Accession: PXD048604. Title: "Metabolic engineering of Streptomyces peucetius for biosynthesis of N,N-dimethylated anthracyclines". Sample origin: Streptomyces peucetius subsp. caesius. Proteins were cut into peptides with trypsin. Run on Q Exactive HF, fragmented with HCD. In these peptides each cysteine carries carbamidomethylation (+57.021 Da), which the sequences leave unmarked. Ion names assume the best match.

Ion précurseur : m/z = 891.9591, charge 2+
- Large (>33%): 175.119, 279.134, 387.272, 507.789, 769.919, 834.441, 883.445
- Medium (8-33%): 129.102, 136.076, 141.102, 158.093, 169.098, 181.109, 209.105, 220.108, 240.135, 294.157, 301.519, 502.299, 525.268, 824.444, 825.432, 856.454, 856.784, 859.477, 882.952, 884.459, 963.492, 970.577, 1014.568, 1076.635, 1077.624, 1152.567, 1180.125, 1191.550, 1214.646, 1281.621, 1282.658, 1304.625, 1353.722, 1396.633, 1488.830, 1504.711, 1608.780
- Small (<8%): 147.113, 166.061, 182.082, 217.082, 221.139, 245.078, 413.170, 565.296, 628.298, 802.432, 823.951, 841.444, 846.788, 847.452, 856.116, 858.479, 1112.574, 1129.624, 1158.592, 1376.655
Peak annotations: 175.119: y1 | 387.272: y3 | 502.299: y4 | 1014.568: y9 | 507.789: y9²⁺ | 565.296: y10²⁺ | 769.919: y15²⁺ | 834.441: y16²⁺ | 245.078: b2 | 413.170: b4 | 1152.567: b12 | 1281.621: b13 | 1396.633: b14 | 1608.780: b16 | 158.093: y1-NH3 | 884.459: y8-NH3 | 1112.574: y10-NH3 | 1353.722: y13-NH3 | 825.432: y16-H2O²⁺ | 217.082: a2 | 882.952: p-H2O²⁺ | 883.445: p-NH3²⁺ | 141.102: PA-CO internal | 169.098: PA internal | 240.135: PAA internal | 525.268: PAAGLD internal
Top candidate: DEPAAGLDLGGREDLVR
Probability: 99%
Elemental formula: C74H123N23O28
Explained intensity: 59%
Bonds covered: 9 of 16
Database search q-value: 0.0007
Source protein: ABC transporter ATP-binding protein (OGH68_07805, A0ABY6I341)
Position in protein: 168-184
Organism: Streptomyces peucetius
Measured neutral mass: 1781.904 Da
Specificity: one end was not made by the enzyme